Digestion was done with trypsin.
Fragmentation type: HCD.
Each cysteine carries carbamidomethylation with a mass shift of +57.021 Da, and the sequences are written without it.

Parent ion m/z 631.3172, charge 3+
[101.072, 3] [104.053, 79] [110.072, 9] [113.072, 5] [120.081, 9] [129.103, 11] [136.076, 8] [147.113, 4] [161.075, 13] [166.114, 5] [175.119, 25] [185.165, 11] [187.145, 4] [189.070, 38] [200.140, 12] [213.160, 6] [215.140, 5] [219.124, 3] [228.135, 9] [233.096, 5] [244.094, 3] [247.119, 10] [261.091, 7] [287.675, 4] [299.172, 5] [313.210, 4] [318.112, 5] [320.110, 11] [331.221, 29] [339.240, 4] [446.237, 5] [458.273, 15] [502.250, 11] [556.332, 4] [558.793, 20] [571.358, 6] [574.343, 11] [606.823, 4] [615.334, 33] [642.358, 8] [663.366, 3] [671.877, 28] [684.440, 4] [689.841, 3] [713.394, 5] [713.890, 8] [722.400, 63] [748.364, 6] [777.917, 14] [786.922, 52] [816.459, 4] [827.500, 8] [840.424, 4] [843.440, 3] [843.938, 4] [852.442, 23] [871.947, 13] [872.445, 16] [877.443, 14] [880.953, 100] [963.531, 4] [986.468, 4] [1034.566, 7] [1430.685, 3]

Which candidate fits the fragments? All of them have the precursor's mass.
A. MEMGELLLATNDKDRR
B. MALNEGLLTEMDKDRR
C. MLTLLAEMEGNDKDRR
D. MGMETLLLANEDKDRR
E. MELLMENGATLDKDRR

Option D, MGMETLLLANEDKDRR.

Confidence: 99%
Peak labels: y15++ 880.953; Imm-M 104.053; y12++ 722.400; y13++ 786.922; b2 189.070; y10++ 615.334; y2 331.221; y11++ 671.877; y1 175.119; y14++ 852.442; y9++ 558.793; y15-NH3++ 872.445; y13-H2O++ 777.917; a2 161.075; y15-H2O++ 871.947; y4 574.343; y8++ 502.250; b3 320.110; y12-NH3++ 713.890; ME internal 261.091; ME-CO internal 233.096; TL internal 215.140; GME internal 318.112; y12-H2O++ 713.394; y2++ 166.114; LAN internal 299.172; y10-NH3++ 606.823; TL-CO internal 187.145; y4-H2O 556.332; y14-H2O++ 13C 843.938; y2-H2O 313.210; y8-NH3 986.468; y4++ 287.675; NE internal 244.094; y11-NH3++ 663.366; y14-H2O++ 843.440